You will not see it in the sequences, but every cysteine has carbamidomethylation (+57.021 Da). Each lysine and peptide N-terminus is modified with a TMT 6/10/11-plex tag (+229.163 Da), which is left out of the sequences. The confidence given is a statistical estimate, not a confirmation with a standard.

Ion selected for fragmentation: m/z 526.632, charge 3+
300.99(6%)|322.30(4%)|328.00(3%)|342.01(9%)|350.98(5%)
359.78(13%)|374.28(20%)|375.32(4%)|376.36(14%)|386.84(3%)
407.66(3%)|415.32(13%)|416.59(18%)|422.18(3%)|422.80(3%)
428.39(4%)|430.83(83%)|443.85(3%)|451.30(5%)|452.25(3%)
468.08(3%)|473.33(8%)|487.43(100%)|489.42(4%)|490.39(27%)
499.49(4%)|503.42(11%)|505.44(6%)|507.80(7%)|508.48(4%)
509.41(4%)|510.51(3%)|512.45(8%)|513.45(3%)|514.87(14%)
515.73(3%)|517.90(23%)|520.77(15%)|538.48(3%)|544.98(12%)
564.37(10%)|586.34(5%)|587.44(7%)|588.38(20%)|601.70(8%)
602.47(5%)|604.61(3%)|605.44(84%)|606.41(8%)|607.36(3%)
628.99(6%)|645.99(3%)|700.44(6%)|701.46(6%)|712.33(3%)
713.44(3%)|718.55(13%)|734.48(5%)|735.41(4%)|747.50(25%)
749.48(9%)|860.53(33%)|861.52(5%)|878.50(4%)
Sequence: CLPM[Oxidation]ILDNK
Certainty: 0.99
Modifications: oxidation on M4 | Molecular formula: C63[13C]8H122N14[15N]2O19S2 | Monoisotopic mass: 1576.8723 Da | Backbone bonds with an ion: 6 of 8 | Source protein: Condensin-2 complex subunit G2 (NCAPG2, Q86XI2) | Residues: 443-451 | Neutral mass: 1576.874 Da | Residues whose order the peaks leave open: C1-L2, P3-M4
Interpreted peaks: b6(2+) (487.43), y3 (605.44), b5(2+) (430.83), b5 (860.53), y2 (490.39), b4 (747.50), y3-NH3 (588.38), b4(2+) (374.28), y5(2+) (416.59), parent-H2O(3+) (520.77), y1 (376.36), y4(2+) (359.78), y4 (718.55), b7(2+) (544.98), b2 (503.42), y2-NH3 (473.33), y3 isotope (606.41), y3-H2O (587.44), b5 isotope (861.52), y7(2+) (538.48)

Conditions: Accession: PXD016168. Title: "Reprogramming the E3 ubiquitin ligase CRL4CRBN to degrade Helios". This one is from Homo sapiens. The sample: run type: fraction series; strain: Jurkat; material: cells; health: T-cell acute lymphoblastic leukemia cell line; time: 4 hours; tmt channels: vehicle (DMSO) x3, ALV1 1 µM, ALV2 1 µM; fraction: 20. Enzyme used for proteolysis: trypsin. Mass spectrometer Orbitrap Fusion Lumos, fragmentation CID. Fragments were measured at unit resolution, so match them within 0.5 m/z.